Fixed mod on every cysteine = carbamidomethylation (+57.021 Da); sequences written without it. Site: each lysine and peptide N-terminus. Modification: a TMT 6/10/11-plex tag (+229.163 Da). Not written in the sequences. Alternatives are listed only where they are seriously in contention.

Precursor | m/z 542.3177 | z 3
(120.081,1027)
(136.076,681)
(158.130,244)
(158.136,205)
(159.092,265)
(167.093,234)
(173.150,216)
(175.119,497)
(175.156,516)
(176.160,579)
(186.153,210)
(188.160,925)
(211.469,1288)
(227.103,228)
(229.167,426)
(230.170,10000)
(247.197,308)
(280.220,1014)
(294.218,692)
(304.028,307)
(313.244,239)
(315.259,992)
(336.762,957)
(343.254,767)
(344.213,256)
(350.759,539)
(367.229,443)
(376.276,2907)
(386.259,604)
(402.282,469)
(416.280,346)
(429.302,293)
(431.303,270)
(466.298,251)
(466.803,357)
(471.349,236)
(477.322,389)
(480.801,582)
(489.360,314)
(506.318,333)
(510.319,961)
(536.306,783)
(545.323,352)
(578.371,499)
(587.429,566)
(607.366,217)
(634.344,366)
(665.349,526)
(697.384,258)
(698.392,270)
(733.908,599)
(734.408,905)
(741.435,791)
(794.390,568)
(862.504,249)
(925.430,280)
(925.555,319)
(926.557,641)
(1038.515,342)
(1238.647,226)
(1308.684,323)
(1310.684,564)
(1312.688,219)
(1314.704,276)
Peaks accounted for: 376.28 -> y1; 536.31 -> y2; 665.35 -> y3; 794.39 -> y4; 925.43 -> y5; 1038.52 -> y6; 587.43 -> b1; 294.22 -> b1^2+; 350.76 -> b2^2+; 416.28 -> b3^2+; 480.80 -> b4^2+; 545.32 -> b5^2+; 230.17 -> cleaved tag
Likeliest peptide: KLMEECK
Reliability: 99%
Elemental formula: C62[13C]12H128N13[15N]3O19S2 | Intensity explained: 43% | Bond coverage: 6 of 6 | Protein match: Vesicle-associated membrane protein-associated protein A (Vapa, Q9WV55) | Position in protein: 174-180 | Organism: Mus musculus | Neutral mass: 1623.931 Da

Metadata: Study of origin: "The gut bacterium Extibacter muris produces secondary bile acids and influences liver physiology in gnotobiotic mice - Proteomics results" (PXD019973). The sample under study is from Mus musculus. Experimental condition: material: liver. The enzyme used for digestion was trypsin. Mass spectrometer: Q Exactive HF.